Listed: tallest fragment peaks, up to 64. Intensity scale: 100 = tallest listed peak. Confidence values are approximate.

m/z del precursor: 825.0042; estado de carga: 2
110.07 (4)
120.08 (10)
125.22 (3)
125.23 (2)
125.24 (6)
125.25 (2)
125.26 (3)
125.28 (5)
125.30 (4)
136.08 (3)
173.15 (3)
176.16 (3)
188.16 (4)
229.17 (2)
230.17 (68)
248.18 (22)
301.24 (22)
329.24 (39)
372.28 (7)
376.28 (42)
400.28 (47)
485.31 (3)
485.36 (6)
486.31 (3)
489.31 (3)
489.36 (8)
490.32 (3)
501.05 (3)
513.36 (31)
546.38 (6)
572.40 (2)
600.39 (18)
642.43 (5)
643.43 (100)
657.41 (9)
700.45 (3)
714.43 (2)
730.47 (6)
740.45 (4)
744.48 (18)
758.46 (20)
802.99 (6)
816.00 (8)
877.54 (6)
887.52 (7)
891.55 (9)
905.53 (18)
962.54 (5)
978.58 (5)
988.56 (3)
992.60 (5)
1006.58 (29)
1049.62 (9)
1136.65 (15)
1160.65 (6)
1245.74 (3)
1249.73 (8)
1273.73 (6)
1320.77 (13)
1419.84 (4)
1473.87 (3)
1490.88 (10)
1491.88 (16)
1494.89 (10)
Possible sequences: {"(tmt)-VALSGTFTPGIK(tmt)": "99%"}
Share of listed intensity explained: 81% | Backbone bonds with an ion: 11 of 11 | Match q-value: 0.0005 | Precursor neutral mass: 1647.994 Da | Residues whose order the peaks leave open: none
Explained peaks:
643.43: y(4)+
230.17: whole tag
400.28: b(2)+
376.28: y(1)+
329.24: b(1)+
513.36: b(3)+
1006.58: b(8)+
301.24: a(1)+
758.46: b(6)+
744.48: y(5)+
600.39: b(4)+
905.53: b(7)+
1136.65: y(9)+
1320.77: y(11)+
120.08: imm F
1049.62: y(8)+
891.55: y(6)+
657.41: b(5)+
489.36: y(2)+
1249.73: y(10)+
816.00: precursor-H2O++
887.52: b(7)-H2O+
372.28: a(2)+
485.36: a(3)+
730.47: a(6)+
546.38: y(3)+
1273.73: b(11)+
1160.65: b(10)+
877.54: a(7)+
992.60: y(7)+
978.58: a(8)+
740.45: b(6)-H2O+
988.56: b(8)-H2O+
1245.74: a(11)+
572.40: a(4)+

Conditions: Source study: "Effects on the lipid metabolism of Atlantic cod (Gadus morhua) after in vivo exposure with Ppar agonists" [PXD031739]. Organism: Gadus morhua. Conditions of this sample: material: liver. Digestion: trypsin. The instrument was Q Exactive, and the fragmentation method was HCD.